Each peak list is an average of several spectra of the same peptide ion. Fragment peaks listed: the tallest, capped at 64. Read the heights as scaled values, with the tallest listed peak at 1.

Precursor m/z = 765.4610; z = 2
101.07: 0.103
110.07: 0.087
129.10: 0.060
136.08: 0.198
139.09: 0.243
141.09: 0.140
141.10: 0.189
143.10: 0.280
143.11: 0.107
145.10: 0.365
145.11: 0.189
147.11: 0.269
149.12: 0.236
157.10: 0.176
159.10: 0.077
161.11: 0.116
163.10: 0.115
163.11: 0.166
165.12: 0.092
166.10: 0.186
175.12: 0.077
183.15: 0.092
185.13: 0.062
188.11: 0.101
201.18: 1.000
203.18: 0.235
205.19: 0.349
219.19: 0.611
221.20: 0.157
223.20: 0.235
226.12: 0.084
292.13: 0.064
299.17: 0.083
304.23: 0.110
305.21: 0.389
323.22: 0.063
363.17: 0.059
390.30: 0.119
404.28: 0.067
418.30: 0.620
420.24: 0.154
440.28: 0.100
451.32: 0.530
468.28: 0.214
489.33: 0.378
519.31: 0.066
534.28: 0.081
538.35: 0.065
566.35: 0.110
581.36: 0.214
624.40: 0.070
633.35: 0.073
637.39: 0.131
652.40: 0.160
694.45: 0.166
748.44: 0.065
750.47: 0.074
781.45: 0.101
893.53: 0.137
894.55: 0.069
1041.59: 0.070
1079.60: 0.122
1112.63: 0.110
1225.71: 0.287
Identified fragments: y1 +K[+304.2054] = 451.32 | y2 +D = 566.35 | y3 +A = 637.39 | y4 +L = 750.47 | y6 +YQ = 1041.59 | y7 +A = 1112.63 | b1 +[+304.2054]-L = 418.30 | b2 +A = 489.33 | b3 +Y = 652.40 | b5 +QL = 893.53 | b7 +AD = 1079.60 | a1 = 390.30 | a3 = 624.40 | int(AYQ) = 363.17 | imm Q = 101.07 | imm Y = 136.08 | whole tag = 305.21
Ranked matches:
* [+304.2054]-LAYQLADK[+304.2054] - 99%
Theoretical neutral mass: 1528.9075 Da | Protein match: Bifunctional protein PutA (putA, P09546)

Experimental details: The sample was obtained from Escherichia coli. For these spectra the fragmentation method was HCD.